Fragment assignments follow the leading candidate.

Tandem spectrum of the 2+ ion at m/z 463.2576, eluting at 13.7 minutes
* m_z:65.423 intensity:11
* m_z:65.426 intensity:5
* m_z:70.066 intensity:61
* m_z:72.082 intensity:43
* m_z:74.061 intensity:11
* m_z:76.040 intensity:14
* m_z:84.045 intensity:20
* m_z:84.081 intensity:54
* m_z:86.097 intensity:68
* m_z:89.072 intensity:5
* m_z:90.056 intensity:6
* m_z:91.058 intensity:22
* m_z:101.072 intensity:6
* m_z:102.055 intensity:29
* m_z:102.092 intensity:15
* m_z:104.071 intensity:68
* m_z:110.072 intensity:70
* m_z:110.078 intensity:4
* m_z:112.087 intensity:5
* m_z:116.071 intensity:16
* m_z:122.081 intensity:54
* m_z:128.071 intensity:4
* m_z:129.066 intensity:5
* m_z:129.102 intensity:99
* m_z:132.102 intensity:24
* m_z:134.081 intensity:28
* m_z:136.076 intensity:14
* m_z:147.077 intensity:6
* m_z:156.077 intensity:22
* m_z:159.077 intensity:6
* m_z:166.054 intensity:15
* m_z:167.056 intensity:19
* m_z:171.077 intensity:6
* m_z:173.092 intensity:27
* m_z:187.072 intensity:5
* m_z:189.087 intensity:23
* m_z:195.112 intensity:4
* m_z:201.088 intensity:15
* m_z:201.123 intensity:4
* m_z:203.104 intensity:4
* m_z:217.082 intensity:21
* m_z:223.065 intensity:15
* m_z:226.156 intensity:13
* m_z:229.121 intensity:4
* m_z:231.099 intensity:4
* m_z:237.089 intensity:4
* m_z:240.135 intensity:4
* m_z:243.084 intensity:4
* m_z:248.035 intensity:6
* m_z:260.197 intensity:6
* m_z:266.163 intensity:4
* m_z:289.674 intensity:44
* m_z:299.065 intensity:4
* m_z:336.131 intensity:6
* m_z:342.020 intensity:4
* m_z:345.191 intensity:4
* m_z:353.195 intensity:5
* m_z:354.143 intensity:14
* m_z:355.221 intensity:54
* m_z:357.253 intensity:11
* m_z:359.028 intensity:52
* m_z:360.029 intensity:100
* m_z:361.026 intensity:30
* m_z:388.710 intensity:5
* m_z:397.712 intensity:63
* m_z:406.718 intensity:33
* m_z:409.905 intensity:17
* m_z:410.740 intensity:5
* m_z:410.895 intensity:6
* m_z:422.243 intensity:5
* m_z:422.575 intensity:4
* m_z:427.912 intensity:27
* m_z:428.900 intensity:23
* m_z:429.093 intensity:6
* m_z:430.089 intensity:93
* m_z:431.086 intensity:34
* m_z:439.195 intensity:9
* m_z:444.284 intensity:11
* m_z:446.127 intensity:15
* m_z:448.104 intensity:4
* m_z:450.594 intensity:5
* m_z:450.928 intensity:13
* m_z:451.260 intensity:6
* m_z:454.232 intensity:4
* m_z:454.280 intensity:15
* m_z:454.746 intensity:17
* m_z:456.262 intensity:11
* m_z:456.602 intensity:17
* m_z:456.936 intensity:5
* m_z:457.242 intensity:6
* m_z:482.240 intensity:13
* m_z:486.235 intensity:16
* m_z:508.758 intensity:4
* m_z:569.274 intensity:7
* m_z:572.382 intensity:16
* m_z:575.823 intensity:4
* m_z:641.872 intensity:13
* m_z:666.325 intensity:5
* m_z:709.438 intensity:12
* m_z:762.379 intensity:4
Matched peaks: [(110.072, "imm H"), (86.097, "imm L/I"), (397.712, "b7++"), (70.066, "imm P"), (84.081, "imm K-NH3"), (355.221, "y6++"), (102.055, "imm E"), (132.102, "y1"), (189.087, "a2"), (217.082, "b2"), (84.045, "imm E-H2O"), (454.746, "precursor-NH3++"), (572.382, "y5"), (354.143, "b3"), (482.240, "b4"), (709.438, "y6"), (357.253, "y3"), (444.284, "y4"), (569.274, "b5"), (260.197, "y2"), (336.131, "b3-H2O"), (666.325, "b6"), (410.740, "y7-H2O++"), (388.710, "b7-H2O++"), (353.195, "internal HKS")]
Interpretation: SEHKSPKL, very strong
Modifications: none | Chemical formula: C40H68N12O13 | Calculated mass: 924.5029 Da | Intensity explained: 33% | Bond coverage: 6 of 7 | Source protein: Protein FAM161A (FAM161A, Q3B820) | Location: 443-450 | Order not fixed by the main ion series: S1-E2

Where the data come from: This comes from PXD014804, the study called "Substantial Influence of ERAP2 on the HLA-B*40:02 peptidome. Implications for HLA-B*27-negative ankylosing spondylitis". Taxonomy: Homo sapiens. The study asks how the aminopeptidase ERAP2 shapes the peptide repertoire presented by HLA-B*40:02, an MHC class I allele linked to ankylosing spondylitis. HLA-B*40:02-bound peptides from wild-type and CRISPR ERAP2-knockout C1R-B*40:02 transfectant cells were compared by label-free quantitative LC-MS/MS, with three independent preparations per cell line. The sample: strain: HMy2.C1R transfected with HLA-B*40:02; material: B lymphoblastoid cells; extract: HLA class I-bound peptides (W6/32 immunoaffinity, acid elution). Protease digestion: not performed. The spectra come from Q Exactive, and fragmentation was by HCD.